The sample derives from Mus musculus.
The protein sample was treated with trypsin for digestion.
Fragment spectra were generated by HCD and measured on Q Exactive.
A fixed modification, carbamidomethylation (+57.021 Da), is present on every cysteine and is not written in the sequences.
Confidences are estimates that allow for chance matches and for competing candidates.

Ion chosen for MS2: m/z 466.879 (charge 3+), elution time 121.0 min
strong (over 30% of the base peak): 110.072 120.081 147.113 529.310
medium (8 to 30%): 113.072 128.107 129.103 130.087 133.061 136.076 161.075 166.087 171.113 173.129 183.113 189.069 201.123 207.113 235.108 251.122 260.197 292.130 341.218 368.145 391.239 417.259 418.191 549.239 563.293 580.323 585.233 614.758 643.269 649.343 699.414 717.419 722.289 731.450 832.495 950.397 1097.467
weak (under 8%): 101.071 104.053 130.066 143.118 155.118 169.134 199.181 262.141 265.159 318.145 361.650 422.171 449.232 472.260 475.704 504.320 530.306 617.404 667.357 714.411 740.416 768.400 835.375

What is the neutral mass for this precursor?
1397.615 Da, i.e. (m/z − 1.00728) × 3.

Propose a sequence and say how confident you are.
LGMFDLHYCDK, 0.99

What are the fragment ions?
120.081 is immonium F | 110.072 is immonium H | 147.113 is y1 | 549.239 is y8^2 | 129.103 is y1-H2O | 136.076 is immonium Y | 643.269 is y10^2 | 130.087 is y1-NH3 | 950.397 is y7 | 1097.467 is y8 | 585.233 is y4 | 418.191 is y6^2 | 722.289 is y5 | 171.113 is b2 | 614.758 is y9^2 | 161.075 is GM-CO internal | 189.069 is GM internal | 104.053 is immonium M | 361.650 is y5^2 | 422.171 is y3 | 143.118 is a2 | 262.141 is y2 | 835.375 is y6 | 475.704 is y7^2